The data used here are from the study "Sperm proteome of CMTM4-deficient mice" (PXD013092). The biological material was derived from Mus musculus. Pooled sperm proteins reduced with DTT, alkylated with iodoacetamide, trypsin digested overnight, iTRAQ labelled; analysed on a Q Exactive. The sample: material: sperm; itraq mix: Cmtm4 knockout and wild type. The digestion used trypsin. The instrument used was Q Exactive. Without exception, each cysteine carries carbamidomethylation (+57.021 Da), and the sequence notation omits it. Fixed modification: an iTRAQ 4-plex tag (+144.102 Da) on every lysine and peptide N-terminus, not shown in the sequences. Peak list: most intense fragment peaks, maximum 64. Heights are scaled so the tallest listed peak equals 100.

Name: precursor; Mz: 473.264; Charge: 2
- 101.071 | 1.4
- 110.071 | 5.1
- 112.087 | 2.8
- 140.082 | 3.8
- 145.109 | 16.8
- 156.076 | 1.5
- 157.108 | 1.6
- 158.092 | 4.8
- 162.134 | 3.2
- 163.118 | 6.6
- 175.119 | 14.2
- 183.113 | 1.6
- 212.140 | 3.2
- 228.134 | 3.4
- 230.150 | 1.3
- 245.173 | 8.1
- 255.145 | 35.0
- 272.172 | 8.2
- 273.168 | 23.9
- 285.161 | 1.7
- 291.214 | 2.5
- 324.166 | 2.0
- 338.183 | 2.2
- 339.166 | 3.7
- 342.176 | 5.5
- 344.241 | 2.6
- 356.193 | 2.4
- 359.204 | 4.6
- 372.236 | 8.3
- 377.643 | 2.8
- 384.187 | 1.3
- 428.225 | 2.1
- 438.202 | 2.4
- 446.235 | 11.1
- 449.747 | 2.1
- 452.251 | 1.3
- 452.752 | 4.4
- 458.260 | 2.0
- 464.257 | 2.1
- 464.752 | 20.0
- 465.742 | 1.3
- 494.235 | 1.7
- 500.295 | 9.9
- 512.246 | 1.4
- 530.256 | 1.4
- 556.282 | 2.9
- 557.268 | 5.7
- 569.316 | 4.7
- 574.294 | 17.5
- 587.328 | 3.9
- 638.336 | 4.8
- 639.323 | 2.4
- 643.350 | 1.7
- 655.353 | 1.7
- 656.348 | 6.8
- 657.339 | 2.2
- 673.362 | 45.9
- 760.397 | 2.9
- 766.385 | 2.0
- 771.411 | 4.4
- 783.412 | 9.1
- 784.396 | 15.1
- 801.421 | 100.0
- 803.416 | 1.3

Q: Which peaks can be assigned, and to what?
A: [(175.119, "y1 +R"), (272.172, "y2 +P"), (359.204, "y3 +S"), (446.235, "y4 +S"), (574.294, "y5 +Q"), (673.362, "y6 +V"), (273.168, "b1 +Q"), (372.236, "b2 +V"), (500.295, "b3 +Q"), (587.328, "b4 +S"), (771.411, "b6 +SP"), (157.108, "y1-H2O"), (158.092, "y1-NH3"), (255.145, "y2-NH3"), (342.176, "y3-NH3"), (428.225, "y4-H2O"), (556.282, "y5-H2O"), (557.268, "y5-NH3"), (655.353, "y6-H2O"), (569.316, "b4-H2O"), (656.348, "b5-H2O"), (657.339, "b5-NH3"), (245.173, "a1"), (344.241, "a2"), (464.257, "prec-H2O++"), (464.752, "prec-NH3++"), (228.134, "int VQ"), (101.071, "imm Q"), (112.087, "imm R-NH3"), (145.109, "tag ion")]

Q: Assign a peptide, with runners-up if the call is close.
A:
- QVQSSPR: 0.99